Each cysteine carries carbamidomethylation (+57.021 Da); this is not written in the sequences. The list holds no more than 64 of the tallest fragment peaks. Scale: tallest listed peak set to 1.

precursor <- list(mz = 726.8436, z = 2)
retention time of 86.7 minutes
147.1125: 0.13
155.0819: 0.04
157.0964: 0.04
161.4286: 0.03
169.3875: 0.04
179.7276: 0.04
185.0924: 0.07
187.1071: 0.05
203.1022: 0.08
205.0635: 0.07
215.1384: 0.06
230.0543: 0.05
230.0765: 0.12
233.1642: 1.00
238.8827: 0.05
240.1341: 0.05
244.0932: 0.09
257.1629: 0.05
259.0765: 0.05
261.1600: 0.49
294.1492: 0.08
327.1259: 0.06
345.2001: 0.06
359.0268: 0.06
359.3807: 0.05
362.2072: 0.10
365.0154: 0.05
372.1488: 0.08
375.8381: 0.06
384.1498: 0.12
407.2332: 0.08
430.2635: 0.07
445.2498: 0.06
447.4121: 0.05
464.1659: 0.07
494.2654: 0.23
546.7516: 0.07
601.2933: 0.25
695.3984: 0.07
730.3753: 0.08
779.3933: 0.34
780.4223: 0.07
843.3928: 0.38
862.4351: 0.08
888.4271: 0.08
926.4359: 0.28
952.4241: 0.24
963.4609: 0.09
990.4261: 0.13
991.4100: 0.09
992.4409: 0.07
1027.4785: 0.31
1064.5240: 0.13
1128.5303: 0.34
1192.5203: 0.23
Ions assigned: 147.1125 is y1; 294.1492 is y2; 407.2332 is y3; 494.2654 is y4; 843.3928 is y7; 990.4261 is y8; 1192.5203 is y10; 261.1600 is b2; 362.2072 is b3; 430.2635 is y4-CH4SO; 779.3933 is y7-CH4SO; 926.4359 is y8-CH4SO; 1027.4785 is y9-CH4SO; 1128.5303 is y10-CH4SO; 445.2498 is b4-H2O; 233.1642 is a2; 185.0924 is internal TT-H2O; 203.1022 is internal TT; 205.0635 is internal M[Oxidation]G; 215.1384 is internal LT
Top candidate: FLTTM[Oxidation]GYESLM[Oxidation]K (confidence 99%)
Calculated monoisotopic mass: 1451.6676 Da
Cleavages seen: 8 of 11
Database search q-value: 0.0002
Protein match: Porin (B9G79_16185, A0A1Z3NC22)
Location: 117-128

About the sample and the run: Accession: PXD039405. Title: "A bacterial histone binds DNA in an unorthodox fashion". Sample details: organism: Bdellovibrio bacteriovorus; material: cells; extract: whole cell extract; method: Q Exactive, HCD, 120 min gradient. Protein digestion was performed with trypsin. Spectra were acquired by HCD fragmentation.